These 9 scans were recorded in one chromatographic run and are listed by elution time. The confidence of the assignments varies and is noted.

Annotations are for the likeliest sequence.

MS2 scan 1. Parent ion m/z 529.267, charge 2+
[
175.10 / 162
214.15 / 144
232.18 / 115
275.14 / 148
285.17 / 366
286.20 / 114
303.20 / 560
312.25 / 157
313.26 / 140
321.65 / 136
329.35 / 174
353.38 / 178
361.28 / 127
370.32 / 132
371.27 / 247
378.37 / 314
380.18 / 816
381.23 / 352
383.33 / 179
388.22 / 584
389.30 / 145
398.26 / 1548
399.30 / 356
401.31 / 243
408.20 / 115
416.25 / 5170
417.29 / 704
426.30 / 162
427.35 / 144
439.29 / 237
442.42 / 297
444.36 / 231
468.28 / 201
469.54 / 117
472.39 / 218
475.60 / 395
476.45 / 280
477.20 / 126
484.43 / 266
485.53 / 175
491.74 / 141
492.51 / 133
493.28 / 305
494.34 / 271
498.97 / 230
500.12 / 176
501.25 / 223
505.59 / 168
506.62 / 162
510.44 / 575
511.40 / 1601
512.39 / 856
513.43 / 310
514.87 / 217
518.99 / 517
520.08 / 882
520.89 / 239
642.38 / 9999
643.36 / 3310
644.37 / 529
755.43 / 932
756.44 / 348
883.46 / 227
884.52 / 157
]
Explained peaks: 472.39 y4, 642.38 y6, 755.43 y7, 378.37 y7++, 303.20 b4, 416.25 b5, 285.17 b4-H2O, 398.26 b5-H2O, 388.22 a5, 511.40 b6-H2O or y5-H2O, 520.08 prec-H2O++, 399.30 b5-H2O isotope, 417.29 b5 isotope, 643.36 y6 isotope, 756.44 y7 isotope
Candidates, best first:
* SSGALP(ox)GPAER 0.75

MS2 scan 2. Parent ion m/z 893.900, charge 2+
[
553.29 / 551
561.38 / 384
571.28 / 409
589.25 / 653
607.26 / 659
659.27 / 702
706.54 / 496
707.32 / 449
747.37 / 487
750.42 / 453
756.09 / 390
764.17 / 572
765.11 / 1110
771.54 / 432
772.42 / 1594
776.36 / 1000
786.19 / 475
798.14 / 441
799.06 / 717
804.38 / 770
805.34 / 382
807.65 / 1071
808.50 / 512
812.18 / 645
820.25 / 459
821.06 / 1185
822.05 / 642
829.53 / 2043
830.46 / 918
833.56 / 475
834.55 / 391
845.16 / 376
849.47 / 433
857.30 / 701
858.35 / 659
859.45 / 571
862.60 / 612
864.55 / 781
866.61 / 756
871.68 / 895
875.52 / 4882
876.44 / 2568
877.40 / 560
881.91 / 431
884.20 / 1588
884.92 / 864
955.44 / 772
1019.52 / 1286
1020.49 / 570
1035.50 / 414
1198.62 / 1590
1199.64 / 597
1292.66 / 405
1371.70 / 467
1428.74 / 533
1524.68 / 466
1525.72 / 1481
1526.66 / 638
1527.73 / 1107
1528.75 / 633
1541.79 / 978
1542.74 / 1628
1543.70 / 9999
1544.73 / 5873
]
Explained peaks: no ion series assigned
Candidates, best first: no peptide assigned

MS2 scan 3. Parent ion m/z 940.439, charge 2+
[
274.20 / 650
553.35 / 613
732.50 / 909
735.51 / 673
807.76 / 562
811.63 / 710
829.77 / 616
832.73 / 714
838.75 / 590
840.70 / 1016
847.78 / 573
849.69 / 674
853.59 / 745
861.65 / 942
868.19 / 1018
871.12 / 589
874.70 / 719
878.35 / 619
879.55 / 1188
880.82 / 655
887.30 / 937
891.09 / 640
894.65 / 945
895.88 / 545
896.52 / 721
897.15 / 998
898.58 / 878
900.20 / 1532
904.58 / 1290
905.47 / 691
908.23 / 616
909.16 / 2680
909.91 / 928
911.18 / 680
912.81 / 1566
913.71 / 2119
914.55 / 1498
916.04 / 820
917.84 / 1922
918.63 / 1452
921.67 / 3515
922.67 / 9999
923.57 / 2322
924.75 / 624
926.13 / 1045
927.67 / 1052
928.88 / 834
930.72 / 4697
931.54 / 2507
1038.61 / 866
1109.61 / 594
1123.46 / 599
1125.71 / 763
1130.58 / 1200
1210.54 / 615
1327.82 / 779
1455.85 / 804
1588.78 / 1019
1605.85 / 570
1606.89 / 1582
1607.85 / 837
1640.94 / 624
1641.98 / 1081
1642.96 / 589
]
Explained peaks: 274.20 y2, 807.76 y7, 894.65 y8, 1038.61 y10, 1125.71 y11, 1327.82 y13, 1455.85 y14, 1641.98 y16, 553.35 b5, 1130.58 b12, 1606.89 b16, 853.59 b17++, 732.50 y6-H2O, 1588.78 b16-H2O, 1607.85 b16 isotope, 1642.96 y16 isotope
Candidates, best first:
* HTSVQTTSSGSGP(ox)FTDVR 0.65

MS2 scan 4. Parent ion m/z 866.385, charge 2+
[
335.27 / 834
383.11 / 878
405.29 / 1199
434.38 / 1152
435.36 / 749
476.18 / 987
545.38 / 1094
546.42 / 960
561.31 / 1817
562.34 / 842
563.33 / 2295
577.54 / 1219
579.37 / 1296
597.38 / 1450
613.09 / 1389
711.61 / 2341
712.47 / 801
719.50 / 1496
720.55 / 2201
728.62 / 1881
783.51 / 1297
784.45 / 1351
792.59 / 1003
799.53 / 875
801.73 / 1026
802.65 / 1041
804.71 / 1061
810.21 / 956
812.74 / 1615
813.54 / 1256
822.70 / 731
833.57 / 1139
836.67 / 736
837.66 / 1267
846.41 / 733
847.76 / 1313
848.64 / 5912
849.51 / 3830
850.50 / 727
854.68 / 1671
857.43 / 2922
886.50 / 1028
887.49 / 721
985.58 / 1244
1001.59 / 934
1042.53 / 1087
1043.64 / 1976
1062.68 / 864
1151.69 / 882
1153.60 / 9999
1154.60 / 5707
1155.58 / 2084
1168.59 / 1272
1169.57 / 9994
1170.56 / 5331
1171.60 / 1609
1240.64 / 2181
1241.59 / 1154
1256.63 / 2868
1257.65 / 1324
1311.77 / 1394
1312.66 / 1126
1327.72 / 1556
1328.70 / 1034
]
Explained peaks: no ion series assigned
Candidates, best first: no reliable match

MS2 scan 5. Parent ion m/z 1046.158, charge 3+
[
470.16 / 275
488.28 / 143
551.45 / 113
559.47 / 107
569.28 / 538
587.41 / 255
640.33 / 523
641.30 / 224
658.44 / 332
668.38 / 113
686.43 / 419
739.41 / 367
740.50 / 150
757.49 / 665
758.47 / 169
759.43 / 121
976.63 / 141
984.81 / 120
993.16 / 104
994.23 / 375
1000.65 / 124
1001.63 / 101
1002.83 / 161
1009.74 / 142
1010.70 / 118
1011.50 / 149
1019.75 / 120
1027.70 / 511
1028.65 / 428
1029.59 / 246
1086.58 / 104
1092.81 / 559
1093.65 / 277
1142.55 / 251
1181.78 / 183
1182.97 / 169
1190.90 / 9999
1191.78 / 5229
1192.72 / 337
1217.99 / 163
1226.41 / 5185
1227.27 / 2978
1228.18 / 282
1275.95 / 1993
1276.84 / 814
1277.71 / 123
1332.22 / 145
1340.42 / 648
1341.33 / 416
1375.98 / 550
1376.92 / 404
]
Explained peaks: 1092.81 y19++, 1190.90 y21++, 1226.41 y22++, 1275.95 y23++, 1340.42 y24++, 1375.98 y25++, 587.41 b6, 686.43 b7, 757.49 b8, 470.16 y4-H2O, 739.41 b8-H2O, 740.50 b8-H2O isotope, 758.47 b8 isotope
Candidates, best first:
* VSAEAEVAPVSPEVTQEVVEE(me)HC(cam)ASPEDK 0.15
* VSAEAEVAPVSPEVTQE(me)VVEEHC(cam)ASPEDK 0.05
* VSAEAEVAPVSPEVTQEVVE(me)EHC(cam)ASPEDK 0.05
The site of the modification is ambiguous.

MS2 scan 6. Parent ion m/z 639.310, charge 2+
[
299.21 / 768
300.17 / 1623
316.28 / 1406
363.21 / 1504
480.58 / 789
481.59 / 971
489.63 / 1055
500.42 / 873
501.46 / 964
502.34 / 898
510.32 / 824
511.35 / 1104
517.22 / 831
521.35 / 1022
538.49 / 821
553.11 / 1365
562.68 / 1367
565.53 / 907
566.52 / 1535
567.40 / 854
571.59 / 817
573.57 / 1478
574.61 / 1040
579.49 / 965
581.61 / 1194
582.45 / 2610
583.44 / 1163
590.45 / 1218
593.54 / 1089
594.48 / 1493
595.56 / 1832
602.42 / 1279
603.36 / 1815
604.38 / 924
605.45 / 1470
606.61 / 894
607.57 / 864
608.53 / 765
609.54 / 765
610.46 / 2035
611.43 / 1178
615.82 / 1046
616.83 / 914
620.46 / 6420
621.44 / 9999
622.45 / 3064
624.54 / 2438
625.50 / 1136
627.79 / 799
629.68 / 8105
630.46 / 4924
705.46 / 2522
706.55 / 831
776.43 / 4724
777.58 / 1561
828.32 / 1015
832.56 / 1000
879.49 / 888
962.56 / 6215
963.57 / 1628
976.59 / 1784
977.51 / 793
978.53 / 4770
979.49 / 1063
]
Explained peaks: 363.21 y3, 590.45 y5, 705.46 y6, 776.43 y7, 978.53 y8, 300.17 b2, 502.34 b3, 706.55 y6 isotope, 777.58 y7 isotope, 979.49 y8 isotope
Candidates, best first:
* LWW(ox)ADQVSEK 0.40
* LW(ox)WADQVSEK 0.35
The site of the modification is ambiguous.

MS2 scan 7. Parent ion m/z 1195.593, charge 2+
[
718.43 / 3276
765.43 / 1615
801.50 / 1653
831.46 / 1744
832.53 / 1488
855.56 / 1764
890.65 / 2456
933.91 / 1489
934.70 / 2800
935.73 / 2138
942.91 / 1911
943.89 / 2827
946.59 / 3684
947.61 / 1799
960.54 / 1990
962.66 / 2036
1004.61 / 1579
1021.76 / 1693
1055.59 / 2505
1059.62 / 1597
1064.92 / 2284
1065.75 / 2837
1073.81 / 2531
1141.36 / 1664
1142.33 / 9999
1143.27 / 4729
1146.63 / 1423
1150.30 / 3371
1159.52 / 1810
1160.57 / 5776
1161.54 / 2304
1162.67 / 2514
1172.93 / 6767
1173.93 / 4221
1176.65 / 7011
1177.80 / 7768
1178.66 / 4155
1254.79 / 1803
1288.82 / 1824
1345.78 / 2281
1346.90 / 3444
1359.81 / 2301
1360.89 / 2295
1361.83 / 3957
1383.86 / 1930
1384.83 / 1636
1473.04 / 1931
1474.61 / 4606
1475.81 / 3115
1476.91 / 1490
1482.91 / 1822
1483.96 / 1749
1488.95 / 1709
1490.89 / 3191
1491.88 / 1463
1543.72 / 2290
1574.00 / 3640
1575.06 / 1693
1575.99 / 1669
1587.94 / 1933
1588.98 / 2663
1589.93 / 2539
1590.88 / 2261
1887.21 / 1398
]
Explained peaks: 831.46 y7, 946.59 y8, 1059.62 y9, 1160.57 y10, 1288.82 y11, 1345.78 y12, 1474.61 y13, 1574.00 y14, 1887.21 y17, 718.43 y6 or b7, 947.61 y8 isotope, 1161.54 y10 isotope, 1475.81 y13 isotope, 1575.06 y14 isotope
Candidates, best first:
* IESSSP(ox)TVVEGQTLDLNC(cam)VVAR 0.35

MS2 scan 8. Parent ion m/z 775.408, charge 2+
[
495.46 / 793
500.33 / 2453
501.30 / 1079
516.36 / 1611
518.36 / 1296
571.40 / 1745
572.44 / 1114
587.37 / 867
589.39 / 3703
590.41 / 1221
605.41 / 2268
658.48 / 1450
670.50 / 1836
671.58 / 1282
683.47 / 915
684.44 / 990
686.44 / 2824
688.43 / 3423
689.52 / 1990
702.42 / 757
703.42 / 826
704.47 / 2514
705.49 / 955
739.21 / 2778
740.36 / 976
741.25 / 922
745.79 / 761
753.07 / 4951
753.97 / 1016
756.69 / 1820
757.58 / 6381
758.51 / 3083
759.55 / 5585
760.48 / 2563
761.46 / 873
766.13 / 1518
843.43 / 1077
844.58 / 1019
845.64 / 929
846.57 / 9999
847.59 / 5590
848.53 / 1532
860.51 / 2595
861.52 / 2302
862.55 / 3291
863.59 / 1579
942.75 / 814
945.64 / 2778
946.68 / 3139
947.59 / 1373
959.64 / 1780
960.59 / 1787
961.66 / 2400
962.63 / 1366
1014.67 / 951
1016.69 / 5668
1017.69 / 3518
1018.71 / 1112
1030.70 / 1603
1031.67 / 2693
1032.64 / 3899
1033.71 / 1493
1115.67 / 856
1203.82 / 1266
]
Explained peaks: no ion series assigned
Candidates, best first: unknown

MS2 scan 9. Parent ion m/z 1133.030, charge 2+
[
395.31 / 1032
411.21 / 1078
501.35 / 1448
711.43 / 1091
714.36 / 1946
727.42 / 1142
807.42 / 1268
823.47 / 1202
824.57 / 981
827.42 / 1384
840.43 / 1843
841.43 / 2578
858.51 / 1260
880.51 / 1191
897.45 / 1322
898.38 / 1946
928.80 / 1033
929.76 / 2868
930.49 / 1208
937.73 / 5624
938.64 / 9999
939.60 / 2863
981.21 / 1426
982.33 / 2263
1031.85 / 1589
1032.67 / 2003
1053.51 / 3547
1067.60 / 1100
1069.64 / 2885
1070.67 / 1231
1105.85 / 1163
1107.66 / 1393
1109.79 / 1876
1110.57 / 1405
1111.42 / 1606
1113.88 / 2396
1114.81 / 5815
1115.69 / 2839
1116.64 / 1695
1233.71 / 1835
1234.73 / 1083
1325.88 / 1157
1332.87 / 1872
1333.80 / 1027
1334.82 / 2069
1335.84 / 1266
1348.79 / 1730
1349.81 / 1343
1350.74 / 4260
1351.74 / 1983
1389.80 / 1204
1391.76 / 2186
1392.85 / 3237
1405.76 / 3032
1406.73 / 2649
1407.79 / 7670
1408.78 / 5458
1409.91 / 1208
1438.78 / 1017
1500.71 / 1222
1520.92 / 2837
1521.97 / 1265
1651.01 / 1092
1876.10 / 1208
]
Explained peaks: no ion series assigned
Candidates, best first: not identified

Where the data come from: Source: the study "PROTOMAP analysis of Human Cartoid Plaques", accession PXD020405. Derived from Homo sapiens. 100 µg protein extract separated on 10% SDS-PAGE; each lane cut into 22 bands, in-gel trypsin digestion; label-free LC-MS/MS on LTQ or LTQ Orbitrap Velos. Recorded for this sample: material: carotid atherosclerotic plaque tissue; clinical group: carotid atherosclerosis; method: SDS-PAGE in-gel tryptic digest, label-free LC-MS/MS; fraction: gel band 1. The sample was digested using trypsin. The method of fragmentation was CID. Fragment m/z values are accurate only to about 0.5.